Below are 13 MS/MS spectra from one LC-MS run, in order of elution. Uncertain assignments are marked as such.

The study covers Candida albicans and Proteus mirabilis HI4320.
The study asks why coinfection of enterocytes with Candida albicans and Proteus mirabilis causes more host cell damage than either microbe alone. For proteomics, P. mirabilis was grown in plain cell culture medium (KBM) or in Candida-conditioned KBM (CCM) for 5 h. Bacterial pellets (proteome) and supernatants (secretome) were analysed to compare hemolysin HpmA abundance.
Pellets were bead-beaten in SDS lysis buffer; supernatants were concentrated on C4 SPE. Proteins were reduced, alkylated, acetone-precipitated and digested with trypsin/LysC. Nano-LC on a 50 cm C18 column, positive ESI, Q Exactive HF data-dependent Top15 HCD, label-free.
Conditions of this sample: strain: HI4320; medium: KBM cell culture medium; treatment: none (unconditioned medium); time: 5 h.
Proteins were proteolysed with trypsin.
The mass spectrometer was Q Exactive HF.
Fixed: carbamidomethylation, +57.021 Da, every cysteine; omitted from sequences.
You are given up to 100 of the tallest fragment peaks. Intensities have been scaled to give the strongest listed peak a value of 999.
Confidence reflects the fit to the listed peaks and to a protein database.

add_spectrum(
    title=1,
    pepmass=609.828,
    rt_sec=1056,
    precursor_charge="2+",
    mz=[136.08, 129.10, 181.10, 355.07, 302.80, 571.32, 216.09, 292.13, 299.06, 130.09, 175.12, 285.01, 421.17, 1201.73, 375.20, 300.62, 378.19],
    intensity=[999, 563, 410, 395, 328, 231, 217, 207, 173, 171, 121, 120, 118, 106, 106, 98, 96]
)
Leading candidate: YQEVKPVNNK
ID confidence: highly likely
Lower-ranked matches: -
Mods: none
Theoretical neutral mass: 1217.6404 Da
Matched intensity: 54%
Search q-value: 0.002
Labelled peaks:
136.08 → imm Y
129.10 → y1-H2O
571.32 → y5
292.13 → b2
130.09 → y1-NH3
421.17 → b3
375.20 → y3

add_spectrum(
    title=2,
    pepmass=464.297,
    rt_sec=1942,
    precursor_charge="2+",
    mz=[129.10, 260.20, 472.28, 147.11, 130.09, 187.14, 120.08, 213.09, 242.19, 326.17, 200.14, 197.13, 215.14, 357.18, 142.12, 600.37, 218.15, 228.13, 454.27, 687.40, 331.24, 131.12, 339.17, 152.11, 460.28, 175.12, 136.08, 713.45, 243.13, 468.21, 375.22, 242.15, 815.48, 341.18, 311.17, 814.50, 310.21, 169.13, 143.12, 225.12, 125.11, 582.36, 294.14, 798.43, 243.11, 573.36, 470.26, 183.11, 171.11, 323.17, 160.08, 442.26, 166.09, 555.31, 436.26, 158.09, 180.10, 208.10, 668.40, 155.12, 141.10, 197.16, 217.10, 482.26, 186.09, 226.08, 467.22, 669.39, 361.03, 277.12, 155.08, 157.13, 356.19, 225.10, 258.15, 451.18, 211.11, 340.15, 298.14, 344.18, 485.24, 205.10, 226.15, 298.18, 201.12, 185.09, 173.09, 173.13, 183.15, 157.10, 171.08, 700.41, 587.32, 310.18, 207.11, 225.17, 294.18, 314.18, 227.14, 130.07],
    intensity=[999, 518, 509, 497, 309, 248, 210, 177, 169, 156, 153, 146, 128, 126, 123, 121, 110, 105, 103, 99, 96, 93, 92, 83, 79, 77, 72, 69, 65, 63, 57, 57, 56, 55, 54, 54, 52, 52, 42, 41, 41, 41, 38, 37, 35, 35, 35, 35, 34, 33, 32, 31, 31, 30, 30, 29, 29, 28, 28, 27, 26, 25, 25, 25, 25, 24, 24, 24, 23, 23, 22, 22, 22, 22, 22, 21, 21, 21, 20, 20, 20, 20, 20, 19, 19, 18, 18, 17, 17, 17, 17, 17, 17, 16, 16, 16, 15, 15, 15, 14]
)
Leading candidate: LTLKPDLK
ID confidence: almost certain
Lower-ranked matches: -
Mods: none
Theoretical neutral mass: 926.5801 Da
Matched intensity: 55%
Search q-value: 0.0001
Labelled peaks:
129.10 → y1-H2O
260.20 → y2
472.28 → y4
147.11 → y1
130.09 → y1-NH3
187.14 → a2
242.19 → y2-H2O
326.17 → internal PDL
197.13 → b2-H2O
215.14 → b2
600.37 → y5
454.27 → y4-H2O
713.45 → y6
375.22 → y3
341.18 → internal KPD
814.50 → y7
310.21 → b3-H2O
582.36 → y5-H2O
668.40 → b6
Probably co-isolated: IQNIELAK/2 at m/z 464.78, with y2 218.15, b2 242.15, y3 331.24, y4 460.28, y5 573.36, y6 687.40

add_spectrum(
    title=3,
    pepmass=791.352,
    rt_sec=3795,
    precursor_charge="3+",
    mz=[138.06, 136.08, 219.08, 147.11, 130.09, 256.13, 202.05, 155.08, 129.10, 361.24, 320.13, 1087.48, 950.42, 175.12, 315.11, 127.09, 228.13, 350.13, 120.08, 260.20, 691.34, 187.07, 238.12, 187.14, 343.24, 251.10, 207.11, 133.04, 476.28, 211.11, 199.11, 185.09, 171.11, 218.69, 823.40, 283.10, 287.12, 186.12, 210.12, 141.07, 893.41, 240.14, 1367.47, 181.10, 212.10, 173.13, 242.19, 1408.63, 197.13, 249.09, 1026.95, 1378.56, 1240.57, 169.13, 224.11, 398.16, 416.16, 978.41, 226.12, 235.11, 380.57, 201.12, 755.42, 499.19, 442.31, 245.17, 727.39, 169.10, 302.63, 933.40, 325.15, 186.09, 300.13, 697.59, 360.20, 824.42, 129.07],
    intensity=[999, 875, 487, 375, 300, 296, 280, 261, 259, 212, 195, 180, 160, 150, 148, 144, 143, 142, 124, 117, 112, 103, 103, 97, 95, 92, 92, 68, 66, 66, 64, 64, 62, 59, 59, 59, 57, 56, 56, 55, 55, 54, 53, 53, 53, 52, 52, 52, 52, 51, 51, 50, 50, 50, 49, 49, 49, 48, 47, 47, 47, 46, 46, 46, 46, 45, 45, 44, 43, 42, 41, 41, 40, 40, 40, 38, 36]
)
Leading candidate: AM[+15.9949]TPGCTTQACGLRDEMDTLK
ID confidence: highly likely
Lower-ranked matches: -
Mods: oxidation on M2
Theoretical neutral mass: 2371.0276 Da
Matched intensity: 33%
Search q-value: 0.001
Labelled peaks:
219.08 → b2
147.11 → y1
130.09 → y1-NH3
256.13 → b3-CH4SO
155.08 → b2-CH4SO
129.10 → y1-H2O
361.24 → y3
320.13 → b3
315.11 → internal PGC
260.20 → y2
343.24 → y3-H2O
133.04 → imm C(cam)
476.28 → y4
242.19 → y2-H2O
1026.95 → y18++
416.16 → internal TPGC

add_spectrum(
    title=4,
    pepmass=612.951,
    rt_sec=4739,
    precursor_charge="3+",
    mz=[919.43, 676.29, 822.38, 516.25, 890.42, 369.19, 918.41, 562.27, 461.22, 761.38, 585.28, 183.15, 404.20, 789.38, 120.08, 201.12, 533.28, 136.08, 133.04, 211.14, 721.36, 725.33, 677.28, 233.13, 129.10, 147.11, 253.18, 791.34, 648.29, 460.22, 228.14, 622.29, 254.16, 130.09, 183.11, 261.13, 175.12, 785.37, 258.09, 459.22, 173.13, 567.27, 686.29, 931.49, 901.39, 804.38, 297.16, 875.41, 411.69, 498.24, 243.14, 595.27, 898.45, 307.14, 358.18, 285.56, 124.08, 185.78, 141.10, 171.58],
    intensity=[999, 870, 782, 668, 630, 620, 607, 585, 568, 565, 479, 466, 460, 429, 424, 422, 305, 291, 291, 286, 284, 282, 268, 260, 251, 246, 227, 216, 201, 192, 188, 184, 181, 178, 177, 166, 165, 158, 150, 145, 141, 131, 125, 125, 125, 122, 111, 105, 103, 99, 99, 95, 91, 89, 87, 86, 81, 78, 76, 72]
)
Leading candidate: ENADPFMLKNCPSWK
ID confidence: about even
Lower-ranked matches: -
Labelled peaks:
919.43 → y7
918.41 → b8
120.08 → imm F
133.04 → imm C(cam)
129.10 → y1-H2O
147.11 → y1
791.34 → y6
460.22 → y7++
130.09 → y1-NH3
901.39 → b8-NH3

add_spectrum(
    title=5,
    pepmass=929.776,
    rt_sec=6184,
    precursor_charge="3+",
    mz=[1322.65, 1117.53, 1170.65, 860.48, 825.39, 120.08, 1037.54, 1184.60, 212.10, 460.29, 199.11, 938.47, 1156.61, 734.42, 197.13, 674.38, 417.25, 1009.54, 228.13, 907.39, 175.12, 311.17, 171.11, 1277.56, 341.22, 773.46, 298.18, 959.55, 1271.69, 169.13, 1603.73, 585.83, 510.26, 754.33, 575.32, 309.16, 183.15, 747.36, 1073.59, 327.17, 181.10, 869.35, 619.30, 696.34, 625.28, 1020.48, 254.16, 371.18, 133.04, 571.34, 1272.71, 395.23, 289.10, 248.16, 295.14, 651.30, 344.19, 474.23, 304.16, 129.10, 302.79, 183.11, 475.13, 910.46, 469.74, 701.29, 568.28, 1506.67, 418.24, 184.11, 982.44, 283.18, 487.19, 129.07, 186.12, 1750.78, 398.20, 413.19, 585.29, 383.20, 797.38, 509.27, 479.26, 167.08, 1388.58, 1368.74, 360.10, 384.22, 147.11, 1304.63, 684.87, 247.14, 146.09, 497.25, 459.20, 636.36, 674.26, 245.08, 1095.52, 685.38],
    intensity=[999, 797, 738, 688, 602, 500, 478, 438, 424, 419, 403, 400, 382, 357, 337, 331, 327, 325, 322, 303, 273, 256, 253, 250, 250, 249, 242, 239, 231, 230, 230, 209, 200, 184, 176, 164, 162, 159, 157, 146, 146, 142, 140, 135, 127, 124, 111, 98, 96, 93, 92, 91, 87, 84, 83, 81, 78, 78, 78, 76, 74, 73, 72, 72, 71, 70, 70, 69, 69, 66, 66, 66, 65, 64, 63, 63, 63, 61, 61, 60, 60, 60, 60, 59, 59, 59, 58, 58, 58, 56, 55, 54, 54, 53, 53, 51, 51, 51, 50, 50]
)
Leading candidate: RPENAQEIVFPTQCPICQSDIER
ID confidence: almost certain
Lower-ranked matches: -
Mods: only the fixed ones
Theoretical neutral mass: 2786.3116 Da
Matched intensity: 40%
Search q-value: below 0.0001
Labelled peaks:
1117.53 → y9
825.39 → b7
120.08 → imm F
1037.54 → b9
1184.60 → b10
938.47 → b8
1156.61 → a10
417.25 → y3
1009.54 → a9
907.39 → y7
175.12 → y1
1277.56 → y10
1603.73 → y13
309.16 → internal PTQ-H2O
747.36 → y6
327.17 → internal PTQ
619.30 → y5
696.34 → b6
1020.48 → y8
254.16 → b2
371.18 → internal CPI
133.04 → imm C(cam)
474.23 → internal FPTQ
304.16 → y2
469.74 → b8++
701.29 → internal PICQSD
568.28 → b5
1506.67 → y12
487.19 → internal PTQC
1750.78 → y14
413.19 → b7++
383.20 → b3
1388.58 → y11-NH3
497.25 → b4

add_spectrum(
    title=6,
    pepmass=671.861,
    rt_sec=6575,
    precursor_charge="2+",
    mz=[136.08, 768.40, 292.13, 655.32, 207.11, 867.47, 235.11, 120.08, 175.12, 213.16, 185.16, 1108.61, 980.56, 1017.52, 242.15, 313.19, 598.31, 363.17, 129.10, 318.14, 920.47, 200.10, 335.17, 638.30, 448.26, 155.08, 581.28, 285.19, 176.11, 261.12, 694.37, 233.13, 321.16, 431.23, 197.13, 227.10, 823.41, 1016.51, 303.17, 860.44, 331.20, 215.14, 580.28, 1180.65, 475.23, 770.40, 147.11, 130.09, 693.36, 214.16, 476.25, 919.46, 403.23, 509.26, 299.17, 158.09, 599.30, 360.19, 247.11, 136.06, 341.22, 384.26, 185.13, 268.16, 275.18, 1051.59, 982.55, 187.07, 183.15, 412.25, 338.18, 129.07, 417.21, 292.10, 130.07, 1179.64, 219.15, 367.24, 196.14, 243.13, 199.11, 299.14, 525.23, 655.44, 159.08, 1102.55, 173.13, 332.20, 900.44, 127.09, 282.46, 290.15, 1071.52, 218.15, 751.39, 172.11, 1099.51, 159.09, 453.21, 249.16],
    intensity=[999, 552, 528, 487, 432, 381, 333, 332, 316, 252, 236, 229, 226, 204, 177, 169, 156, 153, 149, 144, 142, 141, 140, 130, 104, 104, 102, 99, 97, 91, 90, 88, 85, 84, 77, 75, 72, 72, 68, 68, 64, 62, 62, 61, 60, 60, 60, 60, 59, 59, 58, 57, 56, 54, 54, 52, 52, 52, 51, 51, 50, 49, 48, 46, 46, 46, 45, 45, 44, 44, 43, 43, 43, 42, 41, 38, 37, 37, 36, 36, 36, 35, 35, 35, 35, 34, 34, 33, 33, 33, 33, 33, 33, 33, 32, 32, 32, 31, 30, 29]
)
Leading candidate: YAGALVLGPYYR
ID confidence: almost certain
Lower-ranked matches: -
Mods: none
Theoretical neutral mass: 1341.7081 Da
Matched intensity: 66%
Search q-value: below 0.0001
Labelled peaks:
136.08 → imm Y
768.40 → y6
292.13 → b3
655.32 → y5
207.11 → a2
867.47 → y7
235.11 → b2
175.12 → y1
213.16 → internal LV
185.16 → internal LV-CO
1108.61 → y10
980.56 → y8
242.15 → internal GAL
313.19 → internal AGAL
598.31 → y4
363.17 → b4
318.14 → internal GPY
200.10 → internal AGA
335.17 → a4
638.30 → y5-NH3
448.26 → a5
155.08 → internal GP
581.28 → y4-NH3
261.12 → internal PY
233.13 → internal PY-CO
321.16 → y2-NH3
431.23 → internal LGPY
476.25 → b5
158.09 → y1-NH3
341.22 → internal GALV
185.13 → internal AL
268.16 → internal LGP
1051.59 → y9
338.18 → y2
129.07 → internal AG
1179.64 → y11
367.24 → internal VLGP
127.09 → internal GP-CO

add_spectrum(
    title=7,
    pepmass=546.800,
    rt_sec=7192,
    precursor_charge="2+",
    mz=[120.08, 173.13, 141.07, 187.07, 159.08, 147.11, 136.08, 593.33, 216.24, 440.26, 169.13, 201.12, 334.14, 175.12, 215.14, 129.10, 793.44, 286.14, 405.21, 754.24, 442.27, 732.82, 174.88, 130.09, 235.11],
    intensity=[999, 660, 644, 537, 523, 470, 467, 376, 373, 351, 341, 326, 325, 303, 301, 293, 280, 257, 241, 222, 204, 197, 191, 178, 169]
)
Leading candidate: GELTVADFIK
ID confidence: highly likely
Lower-ranked matches: -
Mods: none
Theoretical neutral mass: 1091.5863 Da
Matched intensity: 46%
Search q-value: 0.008
Labelled peaks:
120.08 → imm F
187.07 → b2
159.08 → a2
147.11 → y1
593.33 → y5
334.14 → internal ADF
129.10 → y1-H2O
793.44 → y7
286.14 → internal VAD
130.09 → y1-NH3

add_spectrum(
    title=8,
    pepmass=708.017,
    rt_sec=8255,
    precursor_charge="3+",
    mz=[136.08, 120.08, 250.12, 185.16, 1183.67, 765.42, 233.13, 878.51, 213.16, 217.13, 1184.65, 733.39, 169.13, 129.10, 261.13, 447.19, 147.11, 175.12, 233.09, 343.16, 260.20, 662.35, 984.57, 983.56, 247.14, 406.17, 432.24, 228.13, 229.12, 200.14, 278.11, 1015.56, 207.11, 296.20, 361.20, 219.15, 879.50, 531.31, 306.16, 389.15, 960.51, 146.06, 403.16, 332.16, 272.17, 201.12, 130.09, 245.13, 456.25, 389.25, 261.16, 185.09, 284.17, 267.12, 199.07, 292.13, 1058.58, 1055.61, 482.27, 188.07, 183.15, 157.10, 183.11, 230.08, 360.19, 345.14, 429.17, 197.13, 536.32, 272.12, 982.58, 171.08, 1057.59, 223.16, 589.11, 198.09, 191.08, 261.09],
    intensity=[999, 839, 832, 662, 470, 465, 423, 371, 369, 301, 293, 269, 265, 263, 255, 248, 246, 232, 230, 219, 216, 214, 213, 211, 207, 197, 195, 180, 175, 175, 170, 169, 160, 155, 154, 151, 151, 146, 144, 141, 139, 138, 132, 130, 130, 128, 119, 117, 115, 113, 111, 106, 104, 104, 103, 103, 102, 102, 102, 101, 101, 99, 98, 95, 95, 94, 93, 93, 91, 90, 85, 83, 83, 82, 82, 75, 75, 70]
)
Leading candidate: NYQSPFSDPAHITQFTLR
ID confidence: almost certain
Lower-ranked matches: -
Mods: none
Theoretical neutral mass: 2121.0280 Da
Matched intensity: 36%
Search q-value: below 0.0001
Labelled peaks:
136.08 → imm Y
120.08 → imm F
250.12 → a2
1183.67 → y10
765.42 → y6
878.51 → y7
447.19 → internal PFSD
175.12 → y1
406.17 → b3
278.11 → b2
1015.56 → y8
306.16 → internal PAH
389.15 → b3-NH3
332.16 → internal SPF
389.25 → y3
536.32 → y4
261.09 → b2-NH3

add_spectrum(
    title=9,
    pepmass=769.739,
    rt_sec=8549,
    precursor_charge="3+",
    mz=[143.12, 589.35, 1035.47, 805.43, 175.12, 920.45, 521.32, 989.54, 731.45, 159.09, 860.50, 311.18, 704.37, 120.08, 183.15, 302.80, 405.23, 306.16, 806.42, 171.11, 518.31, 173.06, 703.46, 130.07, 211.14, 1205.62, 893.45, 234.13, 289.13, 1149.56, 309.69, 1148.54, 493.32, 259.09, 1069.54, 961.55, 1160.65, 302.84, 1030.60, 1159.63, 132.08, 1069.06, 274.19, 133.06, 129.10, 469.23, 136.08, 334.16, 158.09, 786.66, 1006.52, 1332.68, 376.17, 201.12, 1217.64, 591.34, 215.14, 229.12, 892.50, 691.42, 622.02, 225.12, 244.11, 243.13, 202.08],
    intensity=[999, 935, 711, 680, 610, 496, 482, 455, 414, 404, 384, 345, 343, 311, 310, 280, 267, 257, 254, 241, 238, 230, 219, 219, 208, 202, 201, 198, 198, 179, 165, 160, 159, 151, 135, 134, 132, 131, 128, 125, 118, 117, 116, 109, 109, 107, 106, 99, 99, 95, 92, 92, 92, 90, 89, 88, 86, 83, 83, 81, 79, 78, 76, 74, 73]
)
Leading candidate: AVPGRPLPIEELDDTDALMVR
ID confidence: almost certain
Lower-ranked matches: -
Mods: none
Theoretical neutral mass: 2306.1940 Da
Matched intensity: 55%
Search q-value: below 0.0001
Labelled peaks:
143.12 → a2
589.35 → y5
1035.47 → y9
805.43 → y7
175.12 → y1
920.45 → y8
521.32 → internal PGRPL
311.18 → internal PGR
704.37 → y6
183.15 → internal PL-CO
405.23 → y3
171.11 → b2
518.31 → y4
211.14 → internal PL
1148.54 → y10
259.09 → internal EE
1030.60 → b10
1159.63 → b11
1069.06 → y19++
274.19 → y2
158.09 → y1-NH3
201.12 → internal LD-CO
215.14 → internal IE-CO
229.12 → internal LD
691.42 → b7
225.12 → internal IE-H2O
243.13 → internal IE

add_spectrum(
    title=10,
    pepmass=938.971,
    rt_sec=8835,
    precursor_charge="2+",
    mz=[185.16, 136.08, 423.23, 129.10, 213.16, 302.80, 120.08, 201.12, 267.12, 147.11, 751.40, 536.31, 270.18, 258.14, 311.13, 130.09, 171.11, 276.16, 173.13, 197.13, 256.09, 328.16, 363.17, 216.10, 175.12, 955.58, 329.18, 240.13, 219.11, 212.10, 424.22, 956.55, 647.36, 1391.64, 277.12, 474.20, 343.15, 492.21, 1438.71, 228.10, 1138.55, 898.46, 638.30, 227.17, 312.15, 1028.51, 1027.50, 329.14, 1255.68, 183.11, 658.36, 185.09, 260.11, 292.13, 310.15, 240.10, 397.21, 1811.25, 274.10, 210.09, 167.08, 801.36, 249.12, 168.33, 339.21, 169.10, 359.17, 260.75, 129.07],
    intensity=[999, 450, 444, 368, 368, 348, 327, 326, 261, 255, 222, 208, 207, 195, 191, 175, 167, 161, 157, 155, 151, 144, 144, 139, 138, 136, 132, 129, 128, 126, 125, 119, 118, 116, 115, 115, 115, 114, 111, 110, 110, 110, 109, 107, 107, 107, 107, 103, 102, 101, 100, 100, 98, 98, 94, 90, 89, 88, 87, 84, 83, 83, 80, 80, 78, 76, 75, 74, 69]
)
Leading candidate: VIGSTTYQEFSQIFEK
ID confidence: almost certain
Lower-ranked matches: -
Mods: none
Theoretical neutral mass: 1875.9254 Da
Matched intensity: 46%
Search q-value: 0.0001
Labelled peaks:
185.16 → a2
136.08 → imm Y
423.23 → y3
129.10 → y1-H2O
213.16 → b2
120.08 → imm F
147.11 → y1
751.40 → y6
536.31 → y4
270.18 → b3
258.14 → y2-H2O
130.09 → y1-NH3
276.16 → y2
363.17 → internal FSQ
329.18 → internal SQI
492.21 → internal QEFS
1138.55 → y9-NH3
898.46 → y7
1027.50 → y8
339.21 → b4-H2O

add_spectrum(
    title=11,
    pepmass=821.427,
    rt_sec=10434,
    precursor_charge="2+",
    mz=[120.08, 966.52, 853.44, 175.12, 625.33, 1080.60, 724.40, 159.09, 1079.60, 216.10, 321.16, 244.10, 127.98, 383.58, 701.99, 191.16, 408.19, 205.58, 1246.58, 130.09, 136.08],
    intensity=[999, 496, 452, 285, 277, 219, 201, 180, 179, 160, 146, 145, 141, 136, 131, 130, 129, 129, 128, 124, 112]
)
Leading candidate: ADFTQLIEVSLSYR
ID confidence: highly likely
Lower-ranked matches: -
Mods: none
Theoretical neutral mass: 1640.8410 Da
Matched intensity: 71%
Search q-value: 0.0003
Labelled peaks:
120.08 → imm F
966.52 → y8
853.44 → y7
175.12 → y1
625.33 → y5
1080.60 → y9 M+1
724.40 → y6
1079.60 → y9
321.16 → y2-NH3
408.19 → y3-NH3
136.08 → imm Y

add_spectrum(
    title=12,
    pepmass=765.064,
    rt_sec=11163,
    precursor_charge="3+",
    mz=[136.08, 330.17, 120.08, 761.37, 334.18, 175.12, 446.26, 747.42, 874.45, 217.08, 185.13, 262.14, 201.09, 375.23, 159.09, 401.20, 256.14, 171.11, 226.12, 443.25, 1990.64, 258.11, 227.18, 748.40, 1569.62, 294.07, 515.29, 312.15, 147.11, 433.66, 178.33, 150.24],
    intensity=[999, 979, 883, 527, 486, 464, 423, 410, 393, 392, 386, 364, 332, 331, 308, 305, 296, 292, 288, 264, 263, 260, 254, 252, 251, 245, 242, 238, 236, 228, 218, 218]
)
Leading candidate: TDIIIAAFPWGAYLGEEALDK
ID confidence: highly likely
Lower-ranked matches: -
Mods: none
Theoretical neutral mass: 2292.1678 Da
Matched intensity: 67%
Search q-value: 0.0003
Labelled peaks:
136.08 → imm Y
330.17 → b3
120.08 → imm F
761.37 → y7
334.18 → internal YLG
446.26 → y4
874.45 → y8
217.08 → b2
185.13 → internal IA
262.14 → y2
201.09 → internal EA
375.23 → y3
159.09 → imm W
171.11 → internal LG
443.25 → b4
227.18 → internal II
312.15 → b3-H2O
147.11 → y1

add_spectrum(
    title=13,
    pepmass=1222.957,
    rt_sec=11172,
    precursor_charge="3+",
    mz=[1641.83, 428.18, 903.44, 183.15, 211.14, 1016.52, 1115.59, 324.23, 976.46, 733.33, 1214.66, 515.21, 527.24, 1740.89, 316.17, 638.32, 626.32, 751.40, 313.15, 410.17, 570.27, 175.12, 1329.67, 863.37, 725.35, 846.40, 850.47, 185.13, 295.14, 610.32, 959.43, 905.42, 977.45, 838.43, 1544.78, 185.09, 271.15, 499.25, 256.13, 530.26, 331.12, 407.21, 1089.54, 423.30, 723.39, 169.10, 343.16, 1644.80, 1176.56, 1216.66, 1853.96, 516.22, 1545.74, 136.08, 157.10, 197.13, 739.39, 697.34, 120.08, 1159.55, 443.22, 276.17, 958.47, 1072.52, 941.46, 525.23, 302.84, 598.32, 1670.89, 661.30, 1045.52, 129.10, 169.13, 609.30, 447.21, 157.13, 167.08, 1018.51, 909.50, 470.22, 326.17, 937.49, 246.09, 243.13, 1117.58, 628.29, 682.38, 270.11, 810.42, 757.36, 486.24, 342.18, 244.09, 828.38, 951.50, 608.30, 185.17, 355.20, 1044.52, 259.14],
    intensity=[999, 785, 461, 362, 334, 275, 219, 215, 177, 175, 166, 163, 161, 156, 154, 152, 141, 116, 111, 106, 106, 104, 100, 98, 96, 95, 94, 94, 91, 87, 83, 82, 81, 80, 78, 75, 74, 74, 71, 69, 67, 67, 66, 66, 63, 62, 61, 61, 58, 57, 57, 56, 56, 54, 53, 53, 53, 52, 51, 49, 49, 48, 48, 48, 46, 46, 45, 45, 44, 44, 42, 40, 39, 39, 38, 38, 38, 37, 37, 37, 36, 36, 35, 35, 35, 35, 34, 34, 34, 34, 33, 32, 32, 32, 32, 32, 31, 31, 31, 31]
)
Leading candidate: ALMMSTNNILSPASGDPIIVPSQDVVLGLYYMTR
ID confidence: almost certain
Lower-ranked matches: -
Mods: none
Theoretical neutral mass: 3665.8507 Da
Matched intensity: 71%
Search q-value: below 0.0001
Labelled peaks:
1641.83 → y14
428.18 → internal PSQD
903.44 → y7
183.15 → internal PI-CO
211.14 → internal PI
1016.52 → y8
1115.59 → y9
324.23 → internal PII
976.46 → b9
733.33 → y5
1214.66 → y10
527.24 → internal PSQDV
1740.89 → y15
316.17 → b3
626.32 → internal PSQDVV
313.15 → internal PSQ
570.27 → y4
175.12 → y1
1329.67 → y11
863.37 → b8
185.13 → b2
295.14 → internal PSQ-H2O
959.43 → b9-NH3
1544.78 → y13
185.09 → internal SP
256.13 → internal SPA
331.12 → internal SQD
407.21 → y3
1089.54 → b10
423.30 → internal PIIV
169.10 → internal PA
343.16 → internal QDV
1176.56 → b11
136.08 → imm Y
157.10 → internal SP-CO
197.13 → internal VP
1159.55 → b11-NH3
443.22 → y7-H2O++
276.17 → y2
1072.52 → b10-NH3
525.23 → internal PASGDP
169.13 → internal VP-CO
447.21 → b4
157.13 → a2
167.08 → internal SP-H2O
326.17 → internal DPI
270.11 → internal GDP
342.18 → internal NNI
244.09 → internal QD
259.14 → y2-NH3